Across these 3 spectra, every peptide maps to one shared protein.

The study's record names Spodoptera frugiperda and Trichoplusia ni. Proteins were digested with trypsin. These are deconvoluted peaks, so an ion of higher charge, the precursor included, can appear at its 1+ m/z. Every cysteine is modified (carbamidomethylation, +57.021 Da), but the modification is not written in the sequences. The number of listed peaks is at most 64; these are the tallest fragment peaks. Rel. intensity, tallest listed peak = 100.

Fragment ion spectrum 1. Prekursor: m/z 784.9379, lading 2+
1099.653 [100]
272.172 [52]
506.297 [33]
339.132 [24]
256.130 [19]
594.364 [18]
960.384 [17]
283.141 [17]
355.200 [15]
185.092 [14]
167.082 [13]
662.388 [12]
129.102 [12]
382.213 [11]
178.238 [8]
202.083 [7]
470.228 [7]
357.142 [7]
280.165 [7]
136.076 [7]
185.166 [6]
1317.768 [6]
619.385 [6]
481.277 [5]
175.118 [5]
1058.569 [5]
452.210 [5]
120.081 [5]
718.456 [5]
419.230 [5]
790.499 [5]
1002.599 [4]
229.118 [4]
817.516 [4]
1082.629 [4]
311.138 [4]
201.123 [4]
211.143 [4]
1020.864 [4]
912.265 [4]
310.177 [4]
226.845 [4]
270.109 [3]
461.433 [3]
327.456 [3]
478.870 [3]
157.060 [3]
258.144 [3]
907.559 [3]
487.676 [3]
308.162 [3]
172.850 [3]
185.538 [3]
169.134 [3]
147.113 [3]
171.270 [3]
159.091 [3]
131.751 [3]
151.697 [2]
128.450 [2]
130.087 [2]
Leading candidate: GDPSIPGQVVLPVYK
Confidence: 99%
Other possibilities: n/a
Assignments:
1099.65,y10
506.30,y4
339.13,b4-H2O
594.36,internal PGQVVL
283.14,internal PGQ
355.20,internal SIPG
129.10,y1-H2O
382.21,internal PGQV
470.23,b5
357.14,b4
136.08,Y immonium
619.39,y5
481.28,internal PGQVV
452.21,b5-H2O
718.46,y6
1002.60,y9
817.52,y7
1082.63,y10-NH3
310.18,y2
270.11,b3
147.11,y1
130.09,y1-NH3

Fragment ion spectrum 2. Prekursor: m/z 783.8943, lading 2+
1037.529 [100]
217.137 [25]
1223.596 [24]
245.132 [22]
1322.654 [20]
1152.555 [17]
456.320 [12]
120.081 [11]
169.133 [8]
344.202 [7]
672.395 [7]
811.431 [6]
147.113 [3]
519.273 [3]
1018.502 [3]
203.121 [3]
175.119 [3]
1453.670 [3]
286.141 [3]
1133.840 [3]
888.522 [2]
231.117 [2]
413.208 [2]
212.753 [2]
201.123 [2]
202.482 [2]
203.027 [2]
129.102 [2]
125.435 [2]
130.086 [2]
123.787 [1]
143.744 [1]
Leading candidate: IMVADPETSFTSLR
Confidence: 99%
Other possibilities: n/a
Assignments:
1037.53,y9
217.14,a2
1223.60,y11
245.13,b2
1322.65,y12
1152.56,y10
120.08,F immonium
344.20,b3
811.43,y7
519.27,y9^2
203.12,internal MV-CO
175.12,y1
286.14,internal VAD
231.12,internal MV
201.12,internal SL

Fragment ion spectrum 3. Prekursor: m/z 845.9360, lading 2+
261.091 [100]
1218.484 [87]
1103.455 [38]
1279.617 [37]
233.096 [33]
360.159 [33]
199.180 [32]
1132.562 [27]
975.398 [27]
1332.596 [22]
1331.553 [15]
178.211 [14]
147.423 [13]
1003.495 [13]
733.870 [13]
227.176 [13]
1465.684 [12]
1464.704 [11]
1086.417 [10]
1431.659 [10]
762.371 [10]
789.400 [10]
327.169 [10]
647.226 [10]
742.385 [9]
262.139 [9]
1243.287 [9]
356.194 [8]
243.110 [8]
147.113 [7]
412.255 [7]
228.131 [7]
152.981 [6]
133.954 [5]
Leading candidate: LLNAFEQIDKQEDK
Confidence: 99%
Other possibilities: n/a
Assignments:
1279.62,y10
199.18,a2
1132.56,y9
1003.50,y8
227.18,b2
1464.70,y12
762.37,y6
789.40,y13^2
262.14,y2
147.11,y1
412.26,b4

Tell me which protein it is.
Probable ATP-dependent RNA helicase spindle-E (LOC113498636, A0A7E5W1P0, Trichoplusia ni).

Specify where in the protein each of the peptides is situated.
LLNAFEQIDKQEDK (360-373), IMVADPETSFTSLR (476-489), GDPSIPGQVVLPVYK (840-854).

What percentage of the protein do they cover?
Out of 1442 residues, 43; that is 3%.